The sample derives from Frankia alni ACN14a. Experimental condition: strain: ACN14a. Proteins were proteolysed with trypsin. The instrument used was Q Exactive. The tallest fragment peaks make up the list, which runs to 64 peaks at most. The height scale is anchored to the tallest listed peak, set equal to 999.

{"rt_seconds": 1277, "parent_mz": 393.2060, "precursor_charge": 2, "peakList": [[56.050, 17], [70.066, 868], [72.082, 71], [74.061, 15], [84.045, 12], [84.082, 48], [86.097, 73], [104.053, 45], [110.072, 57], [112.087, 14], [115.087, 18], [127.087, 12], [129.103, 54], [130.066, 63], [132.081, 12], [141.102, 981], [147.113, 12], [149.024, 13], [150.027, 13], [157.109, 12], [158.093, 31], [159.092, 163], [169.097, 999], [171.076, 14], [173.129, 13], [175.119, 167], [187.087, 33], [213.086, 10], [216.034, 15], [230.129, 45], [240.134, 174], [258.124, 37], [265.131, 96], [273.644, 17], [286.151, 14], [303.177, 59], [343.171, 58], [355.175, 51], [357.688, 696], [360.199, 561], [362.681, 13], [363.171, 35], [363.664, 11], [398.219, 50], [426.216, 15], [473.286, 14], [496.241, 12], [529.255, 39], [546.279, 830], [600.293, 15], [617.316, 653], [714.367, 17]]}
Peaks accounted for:
b2	169.097
a2	141.102
immonium P	70.066
y5	546.279
y7²⁺	357.688
y6	617.316
y4	360.199
b3	240.134
y1	175.119
immonium W	159.092
y5-NH3²⁺	265.131
y3	303.177
y4-NH3	343.171
internal PAW	355.175
a4	398.219
internal AW-CO	230.129
y5-NH3	529.255
internal AW	258.124
y1-NH3	158.093
y7	714.367
y5²⁺	273.644
b4	426.216
y6-NH3	600.293
immonium R-NH3	112.087
y3-NH3	286.151
y1-H2O	157.109
Best candidate: APAWGGAR (confidence 99%)
Modifications: none
Chemical formula: C35H52N12O9
Calculated monoisotopic mass: 784.3980 Da
Precursor mass error: -0.7 ppm
Protein match: Sugar transporter sugar binding protein (FRAAL0960, Q0RS39)
Protein positions: 408-415